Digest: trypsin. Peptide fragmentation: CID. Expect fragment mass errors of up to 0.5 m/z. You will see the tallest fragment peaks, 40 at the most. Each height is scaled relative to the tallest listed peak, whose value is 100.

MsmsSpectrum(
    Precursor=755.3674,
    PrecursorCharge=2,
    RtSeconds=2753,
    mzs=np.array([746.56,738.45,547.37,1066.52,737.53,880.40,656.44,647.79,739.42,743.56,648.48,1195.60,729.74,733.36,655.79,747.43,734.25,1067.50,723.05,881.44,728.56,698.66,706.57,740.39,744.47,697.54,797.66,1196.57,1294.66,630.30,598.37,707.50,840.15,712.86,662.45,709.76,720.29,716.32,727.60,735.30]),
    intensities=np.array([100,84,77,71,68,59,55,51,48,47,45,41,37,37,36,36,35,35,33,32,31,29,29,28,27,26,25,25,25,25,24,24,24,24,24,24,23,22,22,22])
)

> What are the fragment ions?
547.37 [y4] | 662.45 [y5 +D] | 880.40 [y7 +MS] | 1066.52 [y8 +W] | 1195.60 [y9 +E] | 598.37 [y9 2+] | 1294.66 [y10 +V] | 647.79 [y10 2+] | 630.30 [b5] | 746.56 [p-H2O 2+] | 881.44 [y7 isotope] | 1067.50 [y8 isotope] | 1196.57 [y9 isotope]

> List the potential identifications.
SQVEWMSDKLMR (0.99)

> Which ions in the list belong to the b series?
b5.